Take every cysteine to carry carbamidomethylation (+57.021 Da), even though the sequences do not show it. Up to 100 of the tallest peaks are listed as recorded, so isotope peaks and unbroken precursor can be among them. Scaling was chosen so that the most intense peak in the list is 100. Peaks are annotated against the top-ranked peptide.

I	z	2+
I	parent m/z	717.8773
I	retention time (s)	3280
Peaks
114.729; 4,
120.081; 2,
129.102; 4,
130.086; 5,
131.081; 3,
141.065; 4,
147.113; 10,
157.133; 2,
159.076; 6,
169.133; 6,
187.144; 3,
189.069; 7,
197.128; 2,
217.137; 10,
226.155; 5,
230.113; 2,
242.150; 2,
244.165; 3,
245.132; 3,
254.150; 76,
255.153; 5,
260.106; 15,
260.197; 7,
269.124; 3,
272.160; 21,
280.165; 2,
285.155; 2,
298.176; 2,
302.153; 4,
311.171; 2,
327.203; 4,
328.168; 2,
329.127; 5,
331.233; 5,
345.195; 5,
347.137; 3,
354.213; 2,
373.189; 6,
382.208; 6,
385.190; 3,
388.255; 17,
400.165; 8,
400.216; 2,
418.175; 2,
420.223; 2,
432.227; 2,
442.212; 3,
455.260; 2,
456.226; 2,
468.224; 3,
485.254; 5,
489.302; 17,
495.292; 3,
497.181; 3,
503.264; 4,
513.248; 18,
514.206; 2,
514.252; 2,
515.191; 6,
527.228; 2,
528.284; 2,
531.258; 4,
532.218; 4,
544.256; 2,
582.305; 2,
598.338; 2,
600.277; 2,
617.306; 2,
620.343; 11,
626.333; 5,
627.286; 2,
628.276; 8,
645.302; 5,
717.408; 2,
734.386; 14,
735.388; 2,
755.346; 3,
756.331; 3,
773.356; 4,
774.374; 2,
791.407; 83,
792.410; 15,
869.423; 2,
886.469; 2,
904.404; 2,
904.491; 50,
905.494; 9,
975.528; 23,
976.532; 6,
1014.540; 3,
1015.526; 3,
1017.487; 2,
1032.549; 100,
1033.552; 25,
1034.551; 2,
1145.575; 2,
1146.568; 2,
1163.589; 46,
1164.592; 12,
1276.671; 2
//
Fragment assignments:
| m/z | ion |
|---|---|
| 147.113 | y1 +K |
| 260.197 | y2 +I |
| 331.233 | y3 +A |
| 388.255 | y4 +G |
| 489.302 | y5 +T |
| 620.343 | y6 +M |
| 734.386 | y7 +N |
| 791.407 | y8 +G |
| 904.491 | y9 +L |
| 975.528 | y10 +A |
| 1032.549 | y11 +G |
| 1163.589 | y12 +M |
| 1276.671 | y13 +I |
| 159.076 | b2 +GT |
| 272.160 | b3 +I |
| 531.258 | b6 +MGA |
| 129.102 | y1-H2O |
| 130.086 | y1-NH3 |
| 774.374 | y8-NH3 |
| 1014.540 | y11-H2O |
| 1015.526 | y11-NH3 |
| 1145.575 | y12-H2O |
| 1146.568 | y12-NH3 |
| 141.065 | b2-H2O |
| 254.150 | b3-H2O |
| 385.190 | b4-H2O |
| 442.212 | b5-H2O |
| 513.248 | b6-H2O |
| 626.333 | b7-H2O |
| 131.081 | a2 |
| 244.165 | a3 |
| 503.264 | a6 |
| 189.069 | internal MG |
| 217.137 | internal IM-CO |
| 230.113 | internal TGA |
| 242.150 | internal GAL |
| 245.132 | internal IM |
| 260.106 | internal MGA |
| 285.155 | internal LGN |
| 302.153 | internal IMG |
| 329.127 | internal NMT-H2O |
| 347.137 | internal NMT |
| 373.189 | internal IMGA |
| 255.153 | b3-H2O+i |
| 514.252 | b6-H2O+i |
| 735.388 | y7+i |
| 792.410 | y8+i |
| 905.494 | y9+i |
| 976.532 | y10+i |
| 1033.552 | y11+i |
| 1034.551 | y11+2i |
| 1164.592 | y12+i |
Assignment: GTIMGALGNMTGAIK (confidence 99%)
Molecular formula: C60H107N17O19S2; Calculated mass: 1433.7371 Da; Precursor mass error: +2.1 ppm; Share of listed intensity explained: 82%; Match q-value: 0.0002; Observed mass: 1433.740 Da; Order not fixed by the main ion series: G1-T2

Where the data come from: The sample: organism: Brassica napus; material: rapeseed protein isolate; extract: alkaline extraction, acid precipitation, soluble at pH 7.2, ultrafiltration 3 kDa. The sample was digested using trypsin. MS instrument: Orbitrap Exploris 480 | fragmentation: HCD.